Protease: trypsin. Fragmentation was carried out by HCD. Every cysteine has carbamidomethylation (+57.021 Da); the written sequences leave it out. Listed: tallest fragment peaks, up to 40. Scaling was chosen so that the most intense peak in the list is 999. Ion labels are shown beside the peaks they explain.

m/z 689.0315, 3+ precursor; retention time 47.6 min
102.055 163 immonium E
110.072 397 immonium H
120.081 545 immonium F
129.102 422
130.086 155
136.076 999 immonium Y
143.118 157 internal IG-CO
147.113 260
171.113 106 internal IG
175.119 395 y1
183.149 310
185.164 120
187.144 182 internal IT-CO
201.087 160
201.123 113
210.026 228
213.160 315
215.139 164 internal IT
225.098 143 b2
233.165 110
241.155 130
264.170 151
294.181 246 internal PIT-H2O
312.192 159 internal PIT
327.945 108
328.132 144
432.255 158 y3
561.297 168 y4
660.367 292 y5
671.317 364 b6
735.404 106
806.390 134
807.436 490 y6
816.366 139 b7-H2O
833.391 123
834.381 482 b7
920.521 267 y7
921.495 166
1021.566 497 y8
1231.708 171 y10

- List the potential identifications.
    HSQ[Deamidated]FIGYPITLFVEKER | near certain, 99%

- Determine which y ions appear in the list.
  y1, y3, y4, y5, y6, y7, y8 and y10.

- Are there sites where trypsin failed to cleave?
  The peptide has 1, after K15.